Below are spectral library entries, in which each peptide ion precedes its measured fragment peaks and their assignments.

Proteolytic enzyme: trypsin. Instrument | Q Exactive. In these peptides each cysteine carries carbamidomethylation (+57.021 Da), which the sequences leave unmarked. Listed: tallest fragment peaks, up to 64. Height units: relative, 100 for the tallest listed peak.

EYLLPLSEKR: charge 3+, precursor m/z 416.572
- 102.055 <4> "a1"
- 107.049 <1>
- 110.072 <2>
- 116.071 <1>
- 119.049 <2>
- 120.081 <10>
- 129.102 <14>
- 130.086 <1>
- 136.076 <39> "immonium Y"
- 147.112 <2>
- 158.093 <1> "y1-NH3"
- 173.128 <1>
- 175.119 <19> "y1"
- 183.149 <35> "internal-LP-CO"
- 199.180 <11> "internal-LL-CO"
- 202.086 <6>
- 211.145 <9> "internal-LP"
- 227.176 <2> "internal-LL"
- 240.133 <2>
- 247.108 <27>
- 249.160 <2>
- 265.118 <14> "a2"
- 275.103 <1> "b2-H2O"
- 286.186 <1> "y2-NH3"
- 293.114 <2> "b2"
- 298.177 <1> "internal-PLS"
- 303.214 <20> "y2"
- 316.690 <2> "y5^2+"
- 356.209 <3> "y6-H2O^2+"
- 388.186 <1> "b3-H2O"
- 427.219 <1> "internal-PLSE"
- 432.257 <3> "y3"
- 443.903 <2>
- 443.960 <2>
- 493.342 <1>
- 502.266 <2> "y4-NH3"
- 519.291 <57>
- 632.275 <1>
- 632.372 <45> "y5"
- 712.407 <1> "y6-NH3"
- 729.426 <100> "b6"
Reliability: secure, 99%

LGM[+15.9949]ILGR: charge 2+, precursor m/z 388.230
- 101.072 <11>
- 112.088 <5> "immonium R-NH3"
- 115.087 <4>
- 116.071 <6>
- 120.081 <71>
- 124.040 <9>
- 129.103 <16>
- 129.113 <2> "immonium R"
- 130.087 <4>
- 136.076 <4>
- 141.067 <3>
- 143.118 <8> "a2"
- 147.113 <5>
- 157.098 <75>
- 157.134 <3>
- 158.091 <16> "y1-NH3"
- 169.133 <3>
- 171.113 <15> "b2"
- 172.108 <2>
- 175.119 <32> "y1"
- 177.102 <4>
- 185.129 <2>
- 185.166 <14>
- 188.038 <3>
- 197.129 <2>
- 198.088 <2>
- 203.121 <5>
- 205.065 <6>
- 205.101 <49>
- 207.100 <6>
- 213.160 <16>
- 215.115 <20> "y2-NH3"
- 225.135 <8>
- 226.121 <6>
- 226.155 <2>
- 228.135 <2>
- 232.141 <22> "y2"
- 233.096 <17>
- 233.132 <3>
- 233.166 <12>
- 244.130 <3>
- 254.150 <12> "b3-CH4SO"
- 256.166 <4>
- 261.157 <13>
- 285.010 <2>
- 314.183 <9>
- 318.150 <8> "b3"
- 328.199 <7> "y3-NH3"
- 331.210 <15>
- 345.226 <27> "y3"
- 427.266 <2>
- 444.294 <39>
- 458.310 <43> "y4"
- 468.293 <12>
- 514.322 <3>
- 516.314 <6>
- 541.347 <33> "y5-CH4SO"
- 543.364 <64>
- 571.344 <2>
- 598.368 <100> "y6-CH4SO"
- 605.348 <2> "y5"
- 662.367 <20> "y6"
- 674.400 <3>
- 711.451 <7>
Reliability: secure, 98%

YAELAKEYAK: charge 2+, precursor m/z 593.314
- 102.055 <4> "immonium E"
- 110.072 <1>
- 119.050 <5>
- 120.081 <4>
- 129.103 <28> "y1-H2O"
- 130.087 <13> "y1-NH3"
- 136.076 <100> "immonium Y"
- 147.113 <15> "y1"
- 149.045 <2>
- 155.118 <2>
- 162.092 <1>
- 167.056 <2>
- 173.092 <4> "internal-AE-CO"
- 175.121 <1>
- 187.145 <2>
- 197.129 <2>
- 200.140 <9> "y2-H2O"
- 201.087 <8> "internal-AE"
- 207.113 <55> "a2"
- 215.140 <6> "internal-EL-CO"
- 218.150 <7> "y2"
- 221.085 <2>
- 228.135 <2>
- 235.108 <29> "b2"
- 239.096 <9>
- 240.134 <2>
- 243.134 <3> "internal-EL"
- 265.119 <1>
- 285.011 <30>
- 299.063 <12>
- 311.171 <1> "internal-AKE-H2O"
- 314.170 <4> "internal-AEL"
- 329.184 <3> "internal-AKE"
- 355.070 <19>
- 364.152 <12> "b3"
- 381.213 <7> "y3"
- 411.736 <2> "y7^2+"
- 418.997 <3>
- 424.256 <2>
- 442.267 <3> "internal-ELAK"
- 443.242 <2>
- 464.214 <10>
- 492.246 <12> "y4-H2O"
- 510.258 <11> "y4"
- 520.243 <2>
- 535.282 <1>
- 553.297 <3>
- 563.286 <2>
- 571.308 <1>
- 638.351 <8> "y5"
- 642.345 <1>
- 691.377 <1> "y6-H2O"
- 709.388 <17> "y6"
- 716.358 <2>
- 734.352 <2>
- 787.391 <1> "b7-H2O"
- 805.414 <3> "b7"
- 822.467 <7> "y7"
- 823.461 <2>
- 912.479 <1>
- 933.519 <11>
- 951.524 <13> "y8"
- 951.812 <1>
- 1022.553 <3> "y9"
Reliability: secure, 99%

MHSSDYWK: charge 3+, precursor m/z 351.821
- 104.054 <8> "immonium M"
- 107.050 <5>
- 110.072 <39> "immonium H"
- 111.056 <3>
- 119.050 <11>
- 120.081 <2>
- 129.103 <17> "y1-H2O"
- 130.066 <11>
- 130.087 <24> "y1-NH3"
- 132.081 <9>
- 136.076 <100> "immonium Y"
- 144.081 <3>
- 147.113 <24> "y1"
- 157.134 <4>
- 158.587 <4> "y2-NH3^2+"
- 159.092 <45> "immonium W"
- 159.112 <3>
- 166.062 <10>
- 170.061 <18>
- 175.120 <4>
- 179.094 <2>
- 180.077 <2>
- 184.090 <2>
- 187.087 <3>
- 188.071 <3>
- 191.082 <14>
- 193.108 <3>
- 196.091 <4>
- 204.079 <2>
- 207.089 <2> "internal-HS-H2O"
- 221.104 <8>
- 225.099 <9> "internal-HS"
- 241.112 <10> "a2"
- 246.099 <2>
- 251.103 <4>
- 252.080 <14>
- 269.107 <60> "b2"
- 270.160 <4>
- 288.172 <21>
- 294.121 <3>
- 295.167 <5>
- 298.156 <4>
- 315.113 <5>
- 315.183 <2> "y2-H2O"
- 316.166 <11> "y2-NH3"
- 320.121 <3>
- 322.117 <3>
- 322.156 <9> "internal-YW-CO"
- 333.193 <23> "y2"
- 338.129 <5> "b3-H2O"
- 340.127 <2>
- 350.149 <4> "internal-YW"
- 356.140 <9> "b3"
- 369.177 <7>
- 386.260 <2>
- 407.151 <3>
- 409.147 <4>
- 415.178 <3>
- 425.161 <7> "b4-H2O"
- 427.160 <10> "internal-HSSD"
- 496.258 <5> "y3"
- 518.288 <3>
- 540.190 <4> "b5-H2O"
- 558.198 <7> "b5"
Reliability: secure, 99%

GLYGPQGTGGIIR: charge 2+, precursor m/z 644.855
- 101.070 <13> "immonium Q"
- 110.072 <2>
- 110.988 <1>
- 115.087 <11>
- 116.071 <1>
- 119.049 <2>
- 120.081 <6>
- 127.087 <11> "internal-GP-CO"
- 129.103 <9>
- 130.066 <1>
- 130.087 <2>
- 136.076 <100> "immonium Y"
- 143.118 <25> "a2"
- 143.925 <1>
- 147.113 <5>
- 155.082 <10> "internal-GP"
- 158.093 <1> "y1-NH3"
- 172.108 <5>
- 173.128 <2>
- 175.119 <17> "y1"
- 181.098 <1>
- 193.097 <1> "internal-YG-CO"
- 198.124 <6> "internal-PQ-CO"
- 221.092 <4> "internal-YG"
- 226.119 <12> "internal-PQ"
- 228.134 <2> "internal-GGI"
- 255.145 <2>
- 271.175 <2> "y2-NH3"
- 278.115 <2>
- 283.140 <6> "internal-GPQ"
- 288.203 <4> "y2"
- 289.155 <2>
- 290.700 <1>
- 316.166 <2> "b3-H2O"
- 334.175 <1> "b3"
- 341.218 <6> "internal-GGII"
- 346.174 <1>
- 363.204 <2> "a4"
- 368.193 <2>
- 386.203 <2>
- 391.193 <2> "b4"
- 392.729 <1>
- 440.752 <2> "y9-H2O^2+"
- 443.954 <2>
- 458.309 <3> "y4"
- 515.330 <15> "y5"
- 616.376 <10> "y6"
- 629.373 <1>
- 655.390 <1> "y7-H2O"
- 656.377 <2> "y7-NH3"
- 669.335 <2>
- 673.399 <72> "y7"
- 783.446 <11> "y8-H2O"
- 784.435 <21> "y8-NH3"
- 801.462 <24> "y8"
- 881.482 <13> "y9-NH3"
- 898.512 <66> "y9"
- 938.507 <2> "y10-NH3"
- 955.531 <51> "y10"
- 977.863 <2>
- 1118.579 <17>
- 1133.585 <2>
- 1255.816 <2>
Reliability: secure, 99%